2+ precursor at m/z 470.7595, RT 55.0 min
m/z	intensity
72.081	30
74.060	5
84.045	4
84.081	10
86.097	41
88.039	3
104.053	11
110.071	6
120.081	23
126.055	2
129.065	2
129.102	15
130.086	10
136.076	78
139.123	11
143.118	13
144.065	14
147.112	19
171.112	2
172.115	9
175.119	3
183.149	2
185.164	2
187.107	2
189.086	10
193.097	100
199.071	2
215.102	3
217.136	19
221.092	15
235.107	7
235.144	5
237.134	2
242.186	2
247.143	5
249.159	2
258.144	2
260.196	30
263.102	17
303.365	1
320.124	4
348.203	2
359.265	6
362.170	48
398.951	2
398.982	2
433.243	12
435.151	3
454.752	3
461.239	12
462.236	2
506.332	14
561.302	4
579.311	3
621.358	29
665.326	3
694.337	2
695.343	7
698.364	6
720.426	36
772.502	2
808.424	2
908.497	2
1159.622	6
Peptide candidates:
1. GYVDFVIK (very strong)
Chemical formula: C46H69N9O12
Theoretical neutral mass: 939.5066 Da
Backbone bonds with an ion: 6 of 7
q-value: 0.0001
Protein match: NADH-cytochrome b5 reductase (G4LXR9)
Protein positions: 107-114
Ions assigned:
72.081	30	immonium V
74.060	5	unknown
84.045	4	unknown
84.081	10	immonium K-NH3
86.097	41	immonium L/I
88.039	3	immonium D
104.053	11	unknown
110.071	6	unknown
120.081	23	immonium F
126.055	2	unknown
129.065	2	unknown
129.102	15	y1-H2O
130.086	10	y1-NH3
136.076	78	immonium Y
139.123	11	unknown
143.118	13	unknown
144.065	14	unknown
147.112	19	y1
171.112	2	unknown
172.115	9	unknown
175.119	3	unknown
183.149	2	unknown
185.164	2	unknown
187.107	2	int. VD-CO
189.086	10	unknown
193.097	100	a2
199.071	2	unknown
215.102	3	int. VD
217.136	19	unknown
221.092	15	b2
235.107	7	int. DF-CO
235.144	5	unknown
237.134	2	unknown
242.186	2	y2-H2O
247.143	5	int. FV
249.159	2	unknown
258.144	2	unknown
260.196	30	y2
263.102	17	int. DF
303.365	1	unknown
320.124	4	unknown
348.203	2	unknown
359.265	6	y3
362.170	48	int. VDF
398.951	2	unknown
398.982	2	unknown
433.243	12	y7-H2O 2+
435.151	3	unknown
454.752	3	unknown
461.239	12	int. VDFV
462.236	2	unknown
506.332	14	y4
561.302	4	unknown
579.311	3	unknown
621.358	29	y5
665.326	3	unknown
694.337	2	unknown
695.343	7	unknown
698.364	6	unknown
720.426	36	y6
772.502	2	unknown
808.424	2	unknown
908.497	2	unknown
1159.622	6	unknown
Another precursor seems to contribute: DTGIDPIHVWEK (3+, m/z 470.57): 462.236 [y3], 561.302 [y4], 698.364 [y5], 908.497 [y7]

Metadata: Origin (species): Schistosoma mansoni. Sample conditions: material: esophageal fragment of adult worm; time: adult, 45 days after mouse infection. Protein cleavage by trypsin. The instrument was Q Exactive HF.